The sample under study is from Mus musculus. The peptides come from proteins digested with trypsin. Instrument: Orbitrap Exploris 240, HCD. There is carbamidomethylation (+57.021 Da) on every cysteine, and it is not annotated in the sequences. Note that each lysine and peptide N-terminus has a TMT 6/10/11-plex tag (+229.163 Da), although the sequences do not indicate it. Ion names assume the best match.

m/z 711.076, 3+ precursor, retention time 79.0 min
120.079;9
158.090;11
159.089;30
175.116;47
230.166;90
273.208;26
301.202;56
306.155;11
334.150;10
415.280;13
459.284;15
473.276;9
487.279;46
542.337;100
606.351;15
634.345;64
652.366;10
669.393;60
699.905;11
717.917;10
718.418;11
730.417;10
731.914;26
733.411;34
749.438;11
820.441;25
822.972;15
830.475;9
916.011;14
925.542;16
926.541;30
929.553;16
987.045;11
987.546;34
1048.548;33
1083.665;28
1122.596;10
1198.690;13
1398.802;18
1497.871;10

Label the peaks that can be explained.
m/z 542.337: y8++
m/z 230.166: whole tag
m/z 634.345: b3+
m/z 669.393: y6+
m/z 301.202: b1+
m/z 175.116: y1+
m/z 487.279: b2+
m/z 733.411: b4+
m/z 1048.548: b7+
m/z 159.089: imm W
m/z 1083.665: y8+
m/z 731.914: b9++
m/z 273.208: a1+
m/z 820.441: b5+
m/z 1398.802: y11+
m/z 606.351: a3+
m/z 822.972: y13++
m/z 459.284: a2+
m/z 916.011: y14++
m/z 1198.690: y9+
m/z 415.280: int. GK
m/z 158.090: y1-NH3+
m/z 749.438: y12++
m/z 306.155: int. WF-CO
m/z 699.905: y11++
m/z 334.150: int. WF
m/z 1497.871: y12+
m/z 652.366: y6-NH3+
m/z 120.079: imm F
m/z 473.276: y4+

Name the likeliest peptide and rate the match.
AWFVSLDGKPVAQVR (prob. 0.99)

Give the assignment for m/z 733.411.
It is b4+ at m/z 733.411: the first 4 residues (AWFV), charge 1+.

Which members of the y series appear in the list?
y1, y4, y6, y8, y9, y11, y12, y13 and y14.

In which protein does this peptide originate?
Protein FAM171B (Fam171b, Q14CH0), residues 670 to 684.

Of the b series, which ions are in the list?
b1, b2, b3, b4, b5, b7 and b9.